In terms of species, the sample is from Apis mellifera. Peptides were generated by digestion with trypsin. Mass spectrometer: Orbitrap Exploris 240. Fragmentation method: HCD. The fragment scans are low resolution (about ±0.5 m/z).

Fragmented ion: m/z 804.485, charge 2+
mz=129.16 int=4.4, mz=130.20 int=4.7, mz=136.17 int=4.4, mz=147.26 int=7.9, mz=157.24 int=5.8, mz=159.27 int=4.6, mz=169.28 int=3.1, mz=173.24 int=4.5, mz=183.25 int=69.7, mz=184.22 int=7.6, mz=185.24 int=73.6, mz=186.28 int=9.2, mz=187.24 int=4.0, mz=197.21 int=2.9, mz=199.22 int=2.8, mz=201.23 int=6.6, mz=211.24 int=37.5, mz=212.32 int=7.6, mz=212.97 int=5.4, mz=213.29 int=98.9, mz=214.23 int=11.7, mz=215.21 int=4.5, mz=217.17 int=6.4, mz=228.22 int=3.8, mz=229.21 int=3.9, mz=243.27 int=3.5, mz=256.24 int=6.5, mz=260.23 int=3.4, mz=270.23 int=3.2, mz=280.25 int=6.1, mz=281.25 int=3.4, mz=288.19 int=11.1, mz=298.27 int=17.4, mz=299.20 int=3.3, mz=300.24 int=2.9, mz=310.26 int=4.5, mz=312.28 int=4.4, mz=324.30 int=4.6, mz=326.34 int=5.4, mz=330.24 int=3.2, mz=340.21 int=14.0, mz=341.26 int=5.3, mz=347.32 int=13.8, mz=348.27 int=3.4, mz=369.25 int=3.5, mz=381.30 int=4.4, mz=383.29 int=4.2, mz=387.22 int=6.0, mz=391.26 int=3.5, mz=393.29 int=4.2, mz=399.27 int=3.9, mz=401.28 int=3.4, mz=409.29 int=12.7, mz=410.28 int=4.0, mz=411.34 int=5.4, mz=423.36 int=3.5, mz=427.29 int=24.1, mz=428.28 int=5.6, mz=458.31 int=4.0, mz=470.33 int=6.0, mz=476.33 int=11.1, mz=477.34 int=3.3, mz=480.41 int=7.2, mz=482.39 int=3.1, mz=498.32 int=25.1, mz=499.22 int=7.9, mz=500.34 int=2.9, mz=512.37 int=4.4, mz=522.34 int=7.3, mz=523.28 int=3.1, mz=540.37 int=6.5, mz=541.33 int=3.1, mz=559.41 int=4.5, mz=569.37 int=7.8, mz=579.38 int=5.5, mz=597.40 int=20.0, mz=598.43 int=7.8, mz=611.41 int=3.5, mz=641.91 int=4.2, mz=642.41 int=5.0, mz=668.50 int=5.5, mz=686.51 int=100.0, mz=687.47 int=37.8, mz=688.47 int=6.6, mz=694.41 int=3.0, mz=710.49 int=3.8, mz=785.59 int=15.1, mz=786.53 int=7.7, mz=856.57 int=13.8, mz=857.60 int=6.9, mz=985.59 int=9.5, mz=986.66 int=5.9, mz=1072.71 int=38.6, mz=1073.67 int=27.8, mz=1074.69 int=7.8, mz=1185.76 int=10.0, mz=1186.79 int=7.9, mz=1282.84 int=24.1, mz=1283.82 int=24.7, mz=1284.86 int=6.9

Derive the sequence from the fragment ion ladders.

Since the precursor at m/z 804.485 has charge 2+, its neutral mass is 1606.955 Da.

We read the y series from the C-terminus, starting from water plus a proton (19.018):
y1 147.26: +128.24 = K/Q
y2 260.23: +112.97 = L/I
y3 347.32: +87.09 = S
y4 476.33: +129.01 = E
y6 686.51: +210.18 = a gap that may be L/I + P (this step gives no order)
y7 785.59: +99.08 = V
y8 856.57: +70.98 = A
y9 985.59: +129.02 = E
y10 1072.71: +87.12 = S
y11 1185.76: +113.05 = L/I
y12 1282.84: +97.08 = P
From: last y ion; to: whole peptide (MH+); difference: 325.12 = an unread stretch

b ladder from the N-terminus, baseline proton = 1.007:
b2 213.29: +212.28 = a gap that may be D + P, or L/I + V (this step gives no order)
b3 326.34: +113.05 = L/I
b4 423.36: +97.02 = P

Result: <gap 212.28>LPLSEAV<gap 210.18>ESL(K/Q), incomplete where a mass is shown. Read L as L or I.

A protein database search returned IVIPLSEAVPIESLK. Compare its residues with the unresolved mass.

212.28 = IV (calculated 212.152)
210.18 = PI (calculated 210.137)
Total: 1606.955 Da calculated, 1606.955 Da from the precursor.

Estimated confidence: 0.99
Assigned peaks:
y1 +K 147.26
y2 +L 260.23
y3 +S 347.32
y4 +E 476.33
y6 +PI 686.51
y7 +V 785.59
y8 +A 856.57
y9 +E 985.59
y10 +S 1072.71
y11 +L 1185.76
y12 +P 1282.84
b2 +IV 213.29
b3 +I 326.34
b4 +P 423.36
y1-H2O 129.16
y1-NH3 130.20
y2-NH3 243.27
y4-H2O 458.31
y6-H2O 668.50
a2 185.24
a3 298.27
y4 13C 477.34
y6 13C 687.47
y7 13C 786.53
y8 13C 857.60
y9 13C 986.66
y10 13C 1073.67
y11 13C 1186.79